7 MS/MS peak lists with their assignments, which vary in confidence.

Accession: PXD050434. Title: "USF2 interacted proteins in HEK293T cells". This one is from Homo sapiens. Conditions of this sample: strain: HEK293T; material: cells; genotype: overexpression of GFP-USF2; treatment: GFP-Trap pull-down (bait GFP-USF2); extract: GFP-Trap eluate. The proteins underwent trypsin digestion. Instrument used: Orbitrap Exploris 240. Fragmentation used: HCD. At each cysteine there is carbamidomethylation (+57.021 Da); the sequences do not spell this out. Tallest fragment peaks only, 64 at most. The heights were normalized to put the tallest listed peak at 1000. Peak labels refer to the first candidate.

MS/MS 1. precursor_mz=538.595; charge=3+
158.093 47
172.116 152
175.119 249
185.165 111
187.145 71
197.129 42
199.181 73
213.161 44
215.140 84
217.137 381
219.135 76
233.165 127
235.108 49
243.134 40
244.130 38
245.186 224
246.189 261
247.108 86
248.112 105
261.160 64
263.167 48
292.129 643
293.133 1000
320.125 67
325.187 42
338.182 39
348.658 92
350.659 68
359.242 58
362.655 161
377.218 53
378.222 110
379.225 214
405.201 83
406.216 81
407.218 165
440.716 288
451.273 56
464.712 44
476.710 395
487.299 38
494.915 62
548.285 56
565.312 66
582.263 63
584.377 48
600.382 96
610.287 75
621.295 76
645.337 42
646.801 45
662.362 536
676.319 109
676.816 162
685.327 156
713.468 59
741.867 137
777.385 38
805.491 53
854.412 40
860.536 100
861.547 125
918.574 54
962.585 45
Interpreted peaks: 175.12 y1 | 338.18 y2 | 451.27 y3 | 565.31 y4 | 662.36 y5 | 777.39 y6 | 621.30 y10++ | 685.33 y11++ | 741.87 y12++ | 494.92 y12+++ | 158.09 y1-NH3 | 548.29 y4-NH3 | 645.34 y5-NH3 | 676.32 y11-H2O++ | 676.82 y11-NH3++ | 217.14 a2 | 325.19 int(PNL)
Peptide: MIQALELDPNLYR plus a calcium ion in place of two protons (+37.947 Da), site not determined
Reliability: good

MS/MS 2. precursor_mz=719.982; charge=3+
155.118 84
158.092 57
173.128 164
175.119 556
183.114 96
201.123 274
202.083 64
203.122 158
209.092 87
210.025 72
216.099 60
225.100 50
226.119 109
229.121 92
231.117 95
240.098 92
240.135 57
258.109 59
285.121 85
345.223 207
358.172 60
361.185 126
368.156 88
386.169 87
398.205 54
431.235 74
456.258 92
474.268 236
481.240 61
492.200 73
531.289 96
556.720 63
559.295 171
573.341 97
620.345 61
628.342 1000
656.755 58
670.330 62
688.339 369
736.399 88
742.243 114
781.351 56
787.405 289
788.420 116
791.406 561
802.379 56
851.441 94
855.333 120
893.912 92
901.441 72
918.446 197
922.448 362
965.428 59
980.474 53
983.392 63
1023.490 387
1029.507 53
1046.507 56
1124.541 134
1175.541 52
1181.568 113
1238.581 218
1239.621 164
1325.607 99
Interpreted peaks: 175.12 y1 | 431.24 y3 | 559.30 y4 | 688.34 y5 | 787.41 y6 | 918.45 y7 | 1046.51 y8 | 1175.54 y9 | 229.12 b2 | 742.24 b7 | 855.33 b8 | 983.39 b9 | 158.09 y1-NH3 | 670.33 y5-H2O | 201.12 a2 | 368.16 int(QEQ-H2O) | 386.17 int(QEQ)
Peptide: LDGESSELQEQMVEQQQR + an aluminium ion in place of three protons (+23.958 Da) (site open)
Reliability: good

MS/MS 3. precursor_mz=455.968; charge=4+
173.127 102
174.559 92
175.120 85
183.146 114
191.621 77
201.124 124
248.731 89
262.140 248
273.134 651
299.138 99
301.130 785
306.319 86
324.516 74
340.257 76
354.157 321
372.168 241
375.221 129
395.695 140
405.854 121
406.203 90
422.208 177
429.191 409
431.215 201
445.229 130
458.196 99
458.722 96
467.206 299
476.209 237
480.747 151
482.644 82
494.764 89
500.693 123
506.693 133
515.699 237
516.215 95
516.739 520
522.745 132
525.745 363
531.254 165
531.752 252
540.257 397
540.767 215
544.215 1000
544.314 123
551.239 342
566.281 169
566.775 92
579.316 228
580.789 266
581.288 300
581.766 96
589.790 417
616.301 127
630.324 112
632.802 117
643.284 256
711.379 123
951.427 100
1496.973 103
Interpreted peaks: no assignments
Peptide: none found

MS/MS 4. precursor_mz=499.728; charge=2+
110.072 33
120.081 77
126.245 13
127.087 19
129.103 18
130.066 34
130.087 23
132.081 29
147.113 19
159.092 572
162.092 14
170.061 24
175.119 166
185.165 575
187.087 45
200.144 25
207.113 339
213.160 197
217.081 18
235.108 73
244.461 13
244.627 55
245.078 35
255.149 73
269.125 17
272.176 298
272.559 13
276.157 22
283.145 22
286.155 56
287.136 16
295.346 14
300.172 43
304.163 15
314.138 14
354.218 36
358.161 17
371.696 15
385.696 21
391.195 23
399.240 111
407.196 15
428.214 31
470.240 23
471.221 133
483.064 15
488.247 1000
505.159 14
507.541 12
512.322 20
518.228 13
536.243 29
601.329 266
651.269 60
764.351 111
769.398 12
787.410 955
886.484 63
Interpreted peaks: 147.11 y1 | 276.16 y2 | 407.20 y3 | 536.24 y4 | 651.27 y5 | 764.35 y6 | 235.11 b2 | 129.10 y1-H2O | 130.09 y1-NH3 | 518.23 y4-H2O | 207.11 a2 | 120.08 F immonium
Peptide: SFLDEMEK
Reliability: good
Bond coverage: 6 of 7 | Peptide ends: one end was not made by the enzyme

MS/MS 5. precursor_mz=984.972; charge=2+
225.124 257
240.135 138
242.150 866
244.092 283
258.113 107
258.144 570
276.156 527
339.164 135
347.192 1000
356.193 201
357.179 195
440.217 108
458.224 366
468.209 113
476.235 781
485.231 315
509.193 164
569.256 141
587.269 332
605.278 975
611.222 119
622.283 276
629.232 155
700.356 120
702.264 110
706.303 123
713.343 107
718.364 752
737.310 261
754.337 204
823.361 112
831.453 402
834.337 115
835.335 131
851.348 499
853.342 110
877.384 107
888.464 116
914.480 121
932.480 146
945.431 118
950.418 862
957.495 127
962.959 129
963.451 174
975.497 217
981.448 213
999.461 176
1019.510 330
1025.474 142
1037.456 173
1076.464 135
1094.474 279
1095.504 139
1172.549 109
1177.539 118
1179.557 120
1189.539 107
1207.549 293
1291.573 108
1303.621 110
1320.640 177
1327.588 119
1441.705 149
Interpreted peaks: 276.16 y2 | 347.19 y3 | 476.24 y4 | 605.28 y5 | 718.36 y6 | 831.45 y7 | 932.48 y8 | 242.15 b2 | 356.19 b3 | 509.19 b4 | 622.28 b5 | 737.31 b6 | 851.35 b7 | 950.42 b8 | 1037.46 b9 | 258.14 y2-H2O | 458.22 y4-H2O | 587.27 y5-H2O | 700.36 y6-H2O | 914.48 y8-H2O | 225.12 b2-NH3 | 339.16 b3-NH3
Peptide: LQNELDNVSTLLEEAEK with an aluminium ion in place of three protons (+23.958 Da); the site is not settled
Reliability: good

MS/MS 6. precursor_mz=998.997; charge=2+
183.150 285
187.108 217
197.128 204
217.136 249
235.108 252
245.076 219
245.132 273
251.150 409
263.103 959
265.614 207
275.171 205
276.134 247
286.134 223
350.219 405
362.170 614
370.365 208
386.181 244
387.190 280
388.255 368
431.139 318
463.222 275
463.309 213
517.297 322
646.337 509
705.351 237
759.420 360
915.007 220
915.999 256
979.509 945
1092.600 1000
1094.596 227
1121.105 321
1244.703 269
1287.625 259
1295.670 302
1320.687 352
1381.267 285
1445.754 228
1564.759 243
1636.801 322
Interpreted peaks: 275.17 y2 | 388.26 y3 | 517.30 y4 | 646.34 y5 | 759.42 y6 | 979.51 y8 | 1092.60 y9 | 1320.69 y11 | 1564.76 y13 | 263.10 b2 | 362.17 b3 | 235.11 a2 | 245.08 int(DE) | 431.14 int(ADED)
Peptide: FDVADEDILGYLEELQK
Reliability: firm
Bond coverage: 11 of 16 | Peptide ends: one end was not made by the enzyme

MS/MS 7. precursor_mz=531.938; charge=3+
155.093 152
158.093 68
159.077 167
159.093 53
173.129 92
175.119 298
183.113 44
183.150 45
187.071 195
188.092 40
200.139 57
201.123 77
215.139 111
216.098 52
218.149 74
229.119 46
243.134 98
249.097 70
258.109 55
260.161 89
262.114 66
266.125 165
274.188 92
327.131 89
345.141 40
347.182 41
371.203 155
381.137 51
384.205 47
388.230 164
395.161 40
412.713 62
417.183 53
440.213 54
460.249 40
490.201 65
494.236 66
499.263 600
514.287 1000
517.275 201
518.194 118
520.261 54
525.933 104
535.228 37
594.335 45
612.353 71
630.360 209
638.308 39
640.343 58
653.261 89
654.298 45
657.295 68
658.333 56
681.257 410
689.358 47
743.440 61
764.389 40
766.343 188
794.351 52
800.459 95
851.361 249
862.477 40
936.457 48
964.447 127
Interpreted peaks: 175.12 y1 | 274.19 y2 | 388.23 y3 | 517.28 y4 | 630.36 y5 | 743.44 y6 | 800.46 y7 | 266.13 b2 | 518.19 b4 | 681.26 b5 | 851.36 b7 | 964.45 b8 | 158.09 y1-NH3 | 371.20 y3-NH3 | 499.26 y4-H2O | 612.35 y5-H2O | 249.10 b2-NH3 | 347.18 b3-H2O | 417.18 b7-H2O++ | 490.20 a4 | 653.26 a5 | 936.46 a8 | 525.93 prec-H2O+++ | 215.14 int(LE-CO) | 243.13 int(LE) | 381.14 int(QVE(+23.96))
Peptide: HQVEYLGLLENVR with an aluminium ion in place of three protons (+23.958 Da); the site is not settled
Reliability: good